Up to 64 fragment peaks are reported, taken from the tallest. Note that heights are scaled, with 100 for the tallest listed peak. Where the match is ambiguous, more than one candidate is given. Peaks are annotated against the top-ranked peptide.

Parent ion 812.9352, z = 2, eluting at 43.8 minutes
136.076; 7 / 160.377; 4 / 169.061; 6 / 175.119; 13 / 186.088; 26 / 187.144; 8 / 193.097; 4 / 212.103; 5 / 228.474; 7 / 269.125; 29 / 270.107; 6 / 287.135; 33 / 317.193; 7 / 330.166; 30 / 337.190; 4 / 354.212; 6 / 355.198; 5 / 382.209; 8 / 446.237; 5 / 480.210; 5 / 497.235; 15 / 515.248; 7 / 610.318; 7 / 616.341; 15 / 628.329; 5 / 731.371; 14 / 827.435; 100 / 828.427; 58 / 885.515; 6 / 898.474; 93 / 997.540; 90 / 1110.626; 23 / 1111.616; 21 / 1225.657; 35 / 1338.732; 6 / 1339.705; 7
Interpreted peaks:
mz,ion
175.12,y(1)+ +R
317.19,y(3)+ +AA
446.24,y(4)+ +E
616.34,y(6)+ +GL
827.44,y(8)+ +PN
898.47,y(9)+ +A
997.54,y(10)+ +V
1110.63,y(11)+ +I
1225.66,y(12)+ +D
1338.73,y(13)+ +L
186.09,b(2)+ +GQ
287.14,b(3)+ +T
515.25,b(5)+ +LD
628.33,b(6)+ +I
169.06,b(2)-NH3+
269.13,b(3)-H2O+
270.11,b(3)-NH3+
382.21,b(4)-H2O+
497.24,b(5)-H2O+
610.32,b(6)-H2O+
212.10,internal PN
330.17,internal TLD
Peptide call: GQTLDIVAPNGLEAAR
Estimated probability: 99%
Theoretical neutral mass: 1623.8580 Da
Mass error: -1.3 ppm
Backbone bonds with an ion: 11 of 15
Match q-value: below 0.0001
Organism: Caulobacter vibrioides
Residues the ladder does not order: G1-Q2, P9-N10, G11-L12

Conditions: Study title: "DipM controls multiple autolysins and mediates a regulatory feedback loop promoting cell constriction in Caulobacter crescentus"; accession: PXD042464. The sample was sourced from Caulobacter vibrioides. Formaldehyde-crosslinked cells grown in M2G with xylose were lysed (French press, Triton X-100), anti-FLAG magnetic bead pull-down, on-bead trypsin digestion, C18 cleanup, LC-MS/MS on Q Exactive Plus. Sample conditions: strain: NA1000 derivative; material: cells; extract: anti-FLAG co-immunoprecipitation after formaldehyde crosslinking. Peptides were produced with trypsin as the protease. Run on Q Exactive Plus, fragmented with HCD.